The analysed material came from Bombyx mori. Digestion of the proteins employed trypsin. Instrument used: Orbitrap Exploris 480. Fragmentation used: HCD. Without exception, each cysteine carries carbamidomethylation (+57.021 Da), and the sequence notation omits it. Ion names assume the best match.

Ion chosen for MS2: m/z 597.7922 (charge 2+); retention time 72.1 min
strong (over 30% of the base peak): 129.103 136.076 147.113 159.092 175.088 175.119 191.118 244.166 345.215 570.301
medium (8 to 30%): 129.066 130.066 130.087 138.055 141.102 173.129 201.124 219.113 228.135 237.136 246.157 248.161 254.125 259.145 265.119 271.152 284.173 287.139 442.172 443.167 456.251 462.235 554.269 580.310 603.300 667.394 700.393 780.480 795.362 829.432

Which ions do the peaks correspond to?
* 147.113 = y1+
* 244.166 = y2+
* 700.393 = y6+
* 829.432 = y7+
* 219.113 = b2+
* 129.103 = y1-H2O+
* 130.087 = y1-NH3+
* 191.118 = a2+

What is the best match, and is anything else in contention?
FAM[Oxidation]ELDDLPK 99%

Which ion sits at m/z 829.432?
Ion y7+ is the peak at m/z 829.432: the last 7 residues (ELDDLPK), charge 1+.

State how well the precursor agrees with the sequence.
Compared with the calculated m/z (597.7892), the error amounts to +5.0 ppm.